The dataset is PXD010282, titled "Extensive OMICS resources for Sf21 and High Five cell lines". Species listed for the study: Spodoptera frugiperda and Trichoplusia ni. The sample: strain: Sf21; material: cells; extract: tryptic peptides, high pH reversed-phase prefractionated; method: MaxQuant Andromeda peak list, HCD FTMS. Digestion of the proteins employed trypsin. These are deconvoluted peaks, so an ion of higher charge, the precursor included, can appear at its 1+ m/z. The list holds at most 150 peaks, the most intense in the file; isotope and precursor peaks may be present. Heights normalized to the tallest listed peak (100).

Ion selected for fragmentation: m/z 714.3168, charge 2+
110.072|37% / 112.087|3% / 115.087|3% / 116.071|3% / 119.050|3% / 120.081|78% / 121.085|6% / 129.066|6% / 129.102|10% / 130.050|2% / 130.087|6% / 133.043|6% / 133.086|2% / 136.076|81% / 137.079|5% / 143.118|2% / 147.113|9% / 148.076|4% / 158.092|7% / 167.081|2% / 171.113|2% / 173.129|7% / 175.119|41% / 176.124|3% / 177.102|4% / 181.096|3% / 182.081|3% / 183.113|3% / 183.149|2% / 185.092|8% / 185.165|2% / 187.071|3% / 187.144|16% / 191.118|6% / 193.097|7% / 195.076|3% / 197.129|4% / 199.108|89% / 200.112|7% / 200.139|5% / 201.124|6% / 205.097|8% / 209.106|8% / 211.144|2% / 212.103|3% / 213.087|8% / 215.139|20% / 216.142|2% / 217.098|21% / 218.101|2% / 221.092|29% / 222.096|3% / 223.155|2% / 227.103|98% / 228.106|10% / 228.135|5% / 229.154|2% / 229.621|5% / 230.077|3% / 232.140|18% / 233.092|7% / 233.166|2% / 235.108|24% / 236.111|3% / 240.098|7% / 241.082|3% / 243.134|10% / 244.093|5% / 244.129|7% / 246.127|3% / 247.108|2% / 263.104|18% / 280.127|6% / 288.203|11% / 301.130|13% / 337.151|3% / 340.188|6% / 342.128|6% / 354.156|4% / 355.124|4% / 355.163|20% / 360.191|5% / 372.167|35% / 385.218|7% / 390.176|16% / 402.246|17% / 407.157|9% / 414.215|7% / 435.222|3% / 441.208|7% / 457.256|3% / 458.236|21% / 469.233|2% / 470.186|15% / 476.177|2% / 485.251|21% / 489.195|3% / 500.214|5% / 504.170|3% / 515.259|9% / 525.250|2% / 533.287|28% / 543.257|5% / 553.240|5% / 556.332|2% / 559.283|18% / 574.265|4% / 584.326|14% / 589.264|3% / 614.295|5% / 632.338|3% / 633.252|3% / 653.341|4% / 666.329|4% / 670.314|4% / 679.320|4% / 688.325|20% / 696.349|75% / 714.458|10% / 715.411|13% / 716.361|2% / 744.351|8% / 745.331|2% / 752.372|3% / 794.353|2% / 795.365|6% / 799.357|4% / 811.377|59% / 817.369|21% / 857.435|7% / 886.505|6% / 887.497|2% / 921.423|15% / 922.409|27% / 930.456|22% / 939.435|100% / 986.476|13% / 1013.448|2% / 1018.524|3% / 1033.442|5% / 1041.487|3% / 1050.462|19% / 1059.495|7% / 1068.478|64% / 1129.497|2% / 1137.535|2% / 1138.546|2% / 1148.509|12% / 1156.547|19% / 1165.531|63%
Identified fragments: y7 939.435 | int. PE 227.103 | int. PE-CO 199.108 | immonium Y 136.076 | immonium F 120.081 | y5 696.349 | y8 1068.478 | y9 1165.531 | y6 811.377 | y1 175.119 | y4 533.287 | y7-NH3 922.409 | a2 235.108 | int. PEQ 355.163 | y8-H2O 1050.462 | b2 263.104 | y3 402.246 | y7-H2O 921.423 | int. DPEQ 470.186 | y9-NH3 1148.509 | y2 288.203 | int. PE+i 228.106 | int. QDY 407.157 | int. DP 213.087 | int. DP-CO 185.092 | y3-NH3 385.218 | int. PE-CO+i 200.112 | y1-NH3 158.092 | int. DPE 342.128 | immonium F+i 121.085 | immonium Y+i 137.079 | int. QD 244.093 | int. NL 228.135 | int. NL-CO 200.139 | y5-NH3 679.320 | y9-H2O^2 574.265 | int. PEQ-H2O 337.151 | int. PEQDY 633.252 | a2+i 236.111 | b4 489.195 | y1+i 176.124 | immonium R-NH3 112.087 | y6-NH3 794.353
Rank 1: FDPEQDYMNLR - near certain
PTMs: none; Formula: C62H90N16O21S; Error: +0.2 ppm; Bonds covered: 9 of 10; Neutral mass: 1426.619 Da